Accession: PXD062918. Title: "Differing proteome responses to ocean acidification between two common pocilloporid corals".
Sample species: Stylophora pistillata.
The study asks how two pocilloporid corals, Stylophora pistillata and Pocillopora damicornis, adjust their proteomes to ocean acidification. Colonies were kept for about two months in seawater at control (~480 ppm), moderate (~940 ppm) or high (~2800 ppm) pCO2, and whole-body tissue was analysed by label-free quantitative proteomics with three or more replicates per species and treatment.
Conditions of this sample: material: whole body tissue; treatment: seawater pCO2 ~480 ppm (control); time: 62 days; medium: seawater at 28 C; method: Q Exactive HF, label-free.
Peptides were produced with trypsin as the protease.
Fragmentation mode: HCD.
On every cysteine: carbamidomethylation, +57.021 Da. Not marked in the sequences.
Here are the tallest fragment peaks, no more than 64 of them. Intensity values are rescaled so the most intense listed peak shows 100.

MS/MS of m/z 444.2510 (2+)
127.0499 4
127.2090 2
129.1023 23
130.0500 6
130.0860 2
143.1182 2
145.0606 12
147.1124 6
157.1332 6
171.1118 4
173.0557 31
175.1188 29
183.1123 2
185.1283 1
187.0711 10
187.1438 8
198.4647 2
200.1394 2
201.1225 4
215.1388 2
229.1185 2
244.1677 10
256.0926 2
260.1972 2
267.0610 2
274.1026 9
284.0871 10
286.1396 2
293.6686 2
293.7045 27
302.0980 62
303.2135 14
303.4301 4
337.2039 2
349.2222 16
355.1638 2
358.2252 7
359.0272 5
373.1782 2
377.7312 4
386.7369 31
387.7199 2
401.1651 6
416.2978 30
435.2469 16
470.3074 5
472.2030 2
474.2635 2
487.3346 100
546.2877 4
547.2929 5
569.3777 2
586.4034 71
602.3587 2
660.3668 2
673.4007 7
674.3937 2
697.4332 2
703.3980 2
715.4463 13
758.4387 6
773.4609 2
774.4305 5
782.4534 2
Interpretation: DGEVALKR
Estimated confidence: high
Modified residues: none; Calculated monoisotopic mass: 886.4872 Da; Mass error: +0.2 ppm; Protein: Rootletin (CROCC, A0A2B4S4W2); Organism: Stylophora pistillata; Neutral mass: 886.487 Da; Order not fixed by the main ion series: none
Identified fragments: 143.1182 = int. VA-28, 145.0606 = a2, 157.1332 = int. AL-28, 171.1118 = int. VA, 173.0557 = b2, 175.1188 = y1, 185.1283 = int. AL, 187.0711 = int. GE, 201.1225 = int. EV-28, 229.1185 = int. EV, 244.1677 = y4^2, 274.1026 = a3, 284.0871 = b3-18, 286.1396 = int. GEV, 293.7045 = y5^2, 302.0980 = b3, 303.2135 = y2, 349.2222 = y6-18^2, 358.2252 = y6^2, 377.7312 = y7-18^2, 386.7369 = y7^2, 401.1651 = b4, 416.2978 = y3, 435.2469 = precursor-18^2, 470.3074 = y4-17, 472.2030 = b5, 487.3346 = y4, 569.3777 = y5-17, 586.4034 = y5, 697.4332 = y6-18, 715.4463 = y6